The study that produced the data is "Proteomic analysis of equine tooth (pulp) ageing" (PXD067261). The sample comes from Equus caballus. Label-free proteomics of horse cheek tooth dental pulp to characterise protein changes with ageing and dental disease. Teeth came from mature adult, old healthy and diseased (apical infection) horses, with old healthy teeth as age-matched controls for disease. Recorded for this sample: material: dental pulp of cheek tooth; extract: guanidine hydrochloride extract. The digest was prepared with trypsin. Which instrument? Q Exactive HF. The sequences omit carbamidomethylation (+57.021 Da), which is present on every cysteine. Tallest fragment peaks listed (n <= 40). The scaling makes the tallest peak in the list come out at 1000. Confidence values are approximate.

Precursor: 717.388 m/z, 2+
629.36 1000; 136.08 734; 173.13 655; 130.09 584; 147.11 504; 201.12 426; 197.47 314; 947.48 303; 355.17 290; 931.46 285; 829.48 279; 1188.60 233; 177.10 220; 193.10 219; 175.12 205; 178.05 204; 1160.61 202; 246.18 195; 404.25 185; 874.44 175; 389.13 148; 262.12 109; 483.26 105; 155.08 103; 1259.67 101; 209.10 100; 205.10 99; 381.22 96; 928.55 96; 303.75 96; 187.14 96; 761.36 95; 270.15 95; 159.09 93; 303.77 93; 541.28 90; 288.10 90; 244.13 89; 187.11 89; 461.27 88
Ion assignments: 147.11 (y1) | 246.18 (y2) | 404.25 (y4) | 541.28 (b5) | 761.36 (b7) | 874.44 (b8) | 931.46 (b9) | 1188.60 (b12) | 130.09 (y1-NH3) | 1259.67 (y13-H2O) | 1160.61 (a12) | 244.13 (internal-GVS) | 136.08 (Imm-Y)
Best hit: RPGTEYGIGVSAVK (confidence 0.90)
Formula: C63H104N18O20 | Theoretical neutral mass: 1432.7674 Da | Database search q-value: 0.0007 | Organism: Equus caballus | Stretches of unproven order: R1-E5, Y6-G7, S11-A12